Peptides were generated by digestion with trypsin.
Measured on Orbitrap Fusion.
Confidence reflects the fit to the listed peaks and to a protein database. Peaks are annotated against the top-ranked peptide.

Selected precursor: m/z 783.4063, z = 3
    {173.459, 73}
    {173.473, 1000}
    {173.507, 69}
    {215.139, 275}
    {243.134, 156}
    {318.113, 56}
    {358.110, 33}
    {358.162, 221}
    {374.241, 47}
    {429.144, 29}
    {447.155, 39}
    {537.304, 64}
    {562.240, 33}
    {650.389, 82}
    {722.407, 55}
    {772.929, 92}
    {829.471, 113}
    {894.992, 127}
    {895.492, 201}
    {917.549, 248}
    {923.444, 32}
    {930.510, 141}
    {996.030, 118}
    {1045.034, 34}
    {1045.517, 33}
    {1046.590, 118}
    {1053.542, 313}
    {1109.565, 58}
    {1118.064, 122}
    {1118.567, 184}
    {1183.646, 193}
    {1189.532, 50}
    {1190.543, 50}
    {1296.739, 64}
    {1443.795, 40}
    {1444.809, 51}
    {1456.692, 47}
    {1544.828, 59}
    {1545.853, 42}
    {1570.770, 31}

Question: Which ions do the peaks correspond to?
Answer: 374.24 is y(3); 537.30 is y(4); 650.39 is y(5); 917.55 is y(8); 1046.59 is y(9); 1183.65 is y(10); 1296.74 is y(11); 1443.80 is y(12); 722.41 is y(12)++; 772.93 is y(13)++; 829.47 is y(14)++; 894.99 is y(15)++; 930.51 is y(16)++; 996.03 is y(17)++; 1053.54 is y(18)++; 1118.06 is y(19)++; 243.13 is b(2); 358.16 is b(3); 1045.03 is y(18)-NH3++; 215.14 is a(2); 318.11 is internal-DMA; 447.16 is internal-EDMA; 895.49 is y(15)++ 13C; 1118.57 is y(19)++ 13C; 1444.81 is y(12) 13C

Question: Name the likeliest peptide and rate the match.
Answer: IEDMAMLTFLHEPAVLYNLK
Assignment confidence: confident